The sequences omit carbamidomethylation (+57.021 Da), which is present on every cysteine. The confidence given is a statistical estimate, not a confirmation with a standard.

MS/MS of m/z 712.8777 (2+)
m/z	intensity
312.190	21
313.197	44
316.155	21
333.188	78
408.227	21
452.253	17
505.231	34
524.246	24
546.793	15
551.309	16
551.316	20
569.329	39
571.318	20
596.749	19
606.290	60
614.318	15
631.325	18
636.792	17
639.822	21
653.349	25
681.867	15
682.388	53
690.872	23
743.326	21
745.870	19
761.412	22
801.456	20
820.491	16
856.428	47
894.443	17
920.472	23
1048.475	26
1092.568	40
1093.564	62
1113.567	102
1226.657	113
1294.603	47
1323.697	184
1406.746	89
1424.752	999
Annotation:
ion	m/z
y2	333.188
y4	505.231
y5	606.290
y7	856.428
y10	1113.567
y11	1226.657
y12	1323.697
b3	312.190
b6	569.329
b11	1092.568
b11²⁺	546.793
b12²⁺	639.822
y12-H2O²⁺	653.349
b5-H2O	452.253
b6-H2O	551.316
b8-H2O	801.456
prec	1424.752
Rank 1: TPLGTVLHTGDWK, 0.99
Mods: none | Formula: C65H101N17O19 | Mass error: -3.6 ppm | Bond coverage: 8 of 12 | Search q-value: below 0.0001 | Protein: Metal-dependent hydrolase (CCNA_02012, A0A0H3C8R5) | Species: Caulobacter vibrioides | Residues the ladder does not order: G4-V6, L7-H8, G10-D11

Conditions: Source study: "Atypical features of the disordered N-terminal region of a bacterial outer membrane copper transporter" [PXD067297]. The sample material stems from Caulobacter vibrioides NA1000. Sample conditions: strain: NA1000; medium: PYE. Enzyme used for proteolysis: trypsin. These spectra were measured on timsTOF Pro.